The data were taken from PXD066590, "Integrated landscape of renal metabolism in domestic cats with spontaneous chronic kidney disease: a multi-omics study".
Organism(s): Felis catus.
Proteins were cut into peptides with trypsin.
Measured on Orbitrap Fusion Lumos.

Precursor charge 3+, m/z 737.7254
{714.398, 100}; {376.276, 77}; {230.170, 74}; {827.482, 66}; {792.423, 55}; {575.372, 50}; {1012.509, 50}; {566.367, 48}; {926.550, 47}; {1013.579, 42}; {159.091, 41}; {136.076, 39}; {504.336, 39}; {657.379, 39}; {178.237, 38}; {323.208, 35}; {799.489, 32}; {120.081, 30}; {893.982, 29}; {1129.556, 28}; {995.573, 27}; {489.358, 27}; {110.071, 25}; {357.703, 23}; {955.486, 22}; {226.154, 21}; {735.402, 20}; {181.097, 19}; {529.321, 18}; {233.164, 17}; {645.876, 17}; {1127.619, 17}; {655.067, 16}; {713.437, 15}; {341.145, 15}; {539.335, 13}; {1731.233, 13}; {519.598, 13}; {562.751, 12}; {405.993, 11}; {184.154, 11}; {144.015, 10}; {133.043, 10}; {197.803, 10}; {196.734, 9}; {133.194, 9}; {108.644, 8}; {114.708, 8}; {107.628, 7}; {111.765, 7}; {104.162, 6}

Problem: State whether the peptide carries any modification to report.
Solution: Yes. Modification list: a TMT 6/10/11-plex tag on the N-terminus, carbamidomethylation on C13 and a TMT 6/10/11-plex tag on K16.

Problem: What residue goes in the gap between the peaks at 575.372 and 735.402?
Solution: That is a gap of 160.030, so it matches cysteine (C) with carbamidomethylation (residue mass 160.031).

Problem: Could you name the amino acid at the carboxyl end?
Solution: Lysine (K)

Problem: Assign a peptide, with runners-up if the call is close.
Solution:
1) [TMT6plex]-GELQGIVSWGYGC[Carbamidomethyl]AQK[TMT6plex] (0.99)

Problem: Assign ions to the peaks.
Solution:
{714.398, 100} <b5>; {376.276, 77} <y1>; {230.170, 74} <tag ion>; {827.482, 66} <b6>; {792.423, 55} <y5>; {575.372, 50} <y3>; {1012.509, 50} <y7>; {566.367, 48} <?>; {926.550, 47} <b7>; {1013.579, 42} <b8>; {159.091, 41} <immonium W>; {136.076, 39} <immonium Y>; {504.336, 39} <y2>; {657.379, 39} <b4>; {178.237, 38} <?>; {323.208, 35} <?>; {799.489, 32} <a6>; {120.081, 30} <?>; {893.982, 29} <?>; {1129.556, 28} <?>; {995.573, 27} <b8-18>; {489.358, 27} <?>; {110.071, 25} <?>; {357.703, 23} <?>; {955.486, 22} <y6>; {226.154, 21} <?>; {735.402, 20} <y4>; {181.097, 19} <?>; {529.321, 18} <b3>; {233.164, 17} <?>; {645.876, 17} <?>; {1127.619, 17} <?>; {655.067, 16} <?>; {713.437, 15} <?>; {341.145, 15} <?>; {539.335, 13} <?>; {1731.233, 13} <?>; {519.598, 13} <?>; {562.751, 12} <?>; {405.993, 11} <?>; {184.154, 11} <?>; {144.015, 10} <?>; {133.043, 10} <immonium C(cam)>; {197.803, 10} <?>; {196.734, 9} <?>; {133.194, 9} <?>; {108.644, 8} <?>; {114.708, 8} <?>; {107.628, 7} <?>; {111.765, 7} <?>; {104.162, 6} <?>

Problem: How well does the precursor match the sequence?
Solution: The calculated m/z is 737.7259, so the error is -0.7 ppm.

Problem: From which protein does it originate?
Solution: trypsin (A0ABI7Z847), residues 247 to 262; the same sequence is also encoded elsewhere (other genes: 4).

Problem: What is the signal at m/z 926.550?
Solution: m/z 926.550 is identified as b7, representing the first 7 residues (GELQGIV), charge 1+.

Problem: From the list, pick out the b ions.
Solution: b3, b4, b5, b6, b7 and b8.